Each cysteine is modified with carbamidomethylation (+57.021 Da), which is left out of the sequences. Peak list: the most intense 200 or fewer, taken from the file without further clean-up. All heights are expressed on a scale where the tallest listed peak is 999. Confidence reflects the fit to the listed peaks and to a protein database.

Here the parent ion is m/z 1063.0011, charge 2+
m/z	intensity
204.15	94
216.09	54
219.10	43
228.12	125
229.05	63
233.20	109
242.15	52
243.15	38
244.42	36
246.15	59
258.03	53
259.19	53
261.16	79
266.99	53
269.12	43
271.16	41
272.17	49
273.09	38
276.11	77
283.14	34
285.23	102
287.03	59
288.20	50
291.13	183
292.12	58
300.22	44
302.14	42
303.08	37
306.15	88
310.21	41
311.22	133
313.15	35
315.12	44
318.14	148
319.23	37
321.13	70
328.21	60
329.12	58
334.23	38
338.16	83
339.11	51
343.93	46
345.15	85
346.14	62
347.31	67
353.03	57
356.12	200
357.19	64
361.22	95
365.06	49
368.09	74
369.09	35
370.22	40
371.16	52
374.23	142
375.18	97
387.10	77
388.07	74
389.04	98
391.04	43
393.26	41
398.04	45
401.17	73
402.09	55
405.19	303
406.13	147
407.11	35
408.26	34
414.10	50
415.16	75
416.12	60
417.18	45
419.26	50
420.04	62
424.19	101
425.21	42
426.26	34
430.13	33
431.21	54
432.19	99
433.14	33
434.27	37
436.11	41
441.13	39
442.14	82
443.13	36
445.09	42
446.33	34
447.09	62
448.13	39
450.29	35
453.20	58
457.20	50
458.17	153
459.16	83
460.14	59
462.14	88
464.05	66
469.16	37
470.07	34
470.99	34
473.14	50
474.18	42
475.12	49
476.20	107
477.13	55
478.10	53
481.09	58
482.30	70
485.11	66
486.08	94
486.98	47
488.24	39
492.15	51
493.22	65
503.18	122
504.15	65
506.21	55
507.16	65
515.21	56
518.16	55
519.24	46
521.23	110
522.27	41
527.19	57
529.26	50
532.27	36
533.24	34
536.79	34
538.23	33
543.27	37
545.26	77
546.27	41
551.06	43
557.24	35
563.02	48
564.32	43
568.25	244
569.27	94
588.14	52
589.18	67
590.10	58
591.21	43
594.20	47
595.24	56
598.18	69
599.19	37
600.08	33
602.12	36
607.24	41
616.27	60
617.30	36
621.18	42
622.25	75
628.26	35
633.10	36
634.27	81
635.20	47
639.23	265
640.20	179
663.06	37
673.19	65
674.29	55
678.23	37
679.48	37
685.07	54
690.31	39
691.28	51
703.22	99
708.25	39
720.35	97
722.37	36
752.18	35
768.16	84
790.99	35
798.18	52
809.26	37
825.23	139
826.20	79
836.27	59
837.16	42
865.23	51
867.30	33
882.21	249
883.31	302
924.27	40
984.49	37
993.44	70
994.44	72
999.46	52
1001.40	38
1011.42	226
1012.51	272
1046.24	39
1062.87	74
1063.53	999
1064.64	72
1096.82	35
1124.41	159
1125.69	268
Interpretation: GASSAFLGYFIEGGEAYNSGK, 99%
Chemical formula: C96H137N23O32
Theoretical neutral mass: 2123.9800 Da
Precursor error: +3.6 ppm
Bonds covered: 14 of 20
Protein: Dipeptide-binding protein DppE (dppE, P26906)
Position in protein: 138-158
Observed mass: 2123.988 Da
Assigned peaks:
y2+	204.15
y3+	291.13
y4+	405.19
y5+	568.25
y6+	639.23
y8+	825.23
y10+	1011.42
y11+	1124.41
b3+	216.09
b4+	303.08
b5+	374.23
b6+	521.23
b7+	634.27
b8+	691.28
b10+	1001.40
b5-H2O+	356.12
b6-H2O+	503.18
b7-H2O+	616.27
a6+	493.22
b5-H2O+ M+1	357.19
b6+ M+1	522.27
y5+ M+1	569.27
y8+ M+1	826.20

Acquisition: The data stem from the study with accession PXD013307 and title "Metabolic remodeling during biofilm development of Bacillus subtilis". Sample origin: Bacillus subtilis subsp. subtilis NCIB 3610 = ATCC 6051 = DSM 10. Conditions of this sample: strain: NCIB 3610; material: pellicle biofilm cells; time: 32 h. Proteolysis: trypsin. Fragmented by HCD. Low-resolution MS/MS; allow 0.5 m/z on fragment masses.